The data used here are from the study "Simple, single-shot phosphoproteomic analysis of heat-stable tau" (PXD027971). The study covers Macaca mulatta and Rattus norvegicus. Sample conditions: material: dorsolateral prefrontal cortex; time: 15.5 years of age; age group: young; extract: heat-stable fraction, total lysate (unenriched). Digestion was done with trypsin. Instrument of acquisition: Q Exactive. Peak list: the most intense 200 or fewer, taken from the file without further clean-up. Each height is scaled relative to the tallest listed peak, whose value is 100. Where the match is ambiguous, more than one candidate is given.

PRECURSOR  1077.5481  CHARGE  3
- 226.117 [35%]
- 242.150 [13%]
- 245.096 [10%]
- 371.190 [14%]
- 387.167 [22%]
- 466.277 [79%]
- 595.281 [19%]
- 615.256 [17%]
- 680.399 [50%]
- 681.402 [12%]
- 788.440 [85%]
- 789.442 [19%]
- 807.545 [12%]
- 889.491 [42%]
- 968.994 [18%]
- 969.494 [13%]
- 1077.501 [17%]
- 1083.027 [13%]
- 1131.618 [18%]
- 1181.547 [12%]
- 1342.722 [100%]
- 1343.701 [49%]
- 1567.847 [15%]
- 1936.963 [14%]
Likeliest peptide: LQEPLVPM(+15.99)AAPMPQSGPQPNLETPPQPPPR [0.75]; LQEPLVPMAAPM(+15.99)PQSGPQPNLETPPQPPPR [0.15]
The peaks do not settle the modification site.
Precursor neutral mass: 3229.622 Da
Matched peaks for the leading candidate: 226.117: int(PQ), 242.150: b2, 245.096: int(PM(+15.99)), 371.190: b3, 387.167: int(PM(+15.99)AA), 466.277: y4, 595.281: int(PQSGPQ), 680.399: b6, 681.402: b6 isotope, 788.440: y7, 789.442: y7 isotope, 889.491: y8, 968.994: y18++, 969.494: y18++ isotope, 1083.027: y20++, 1131.618: y10, 1342.722: y12, 1567.847: y14, 1936.963: y18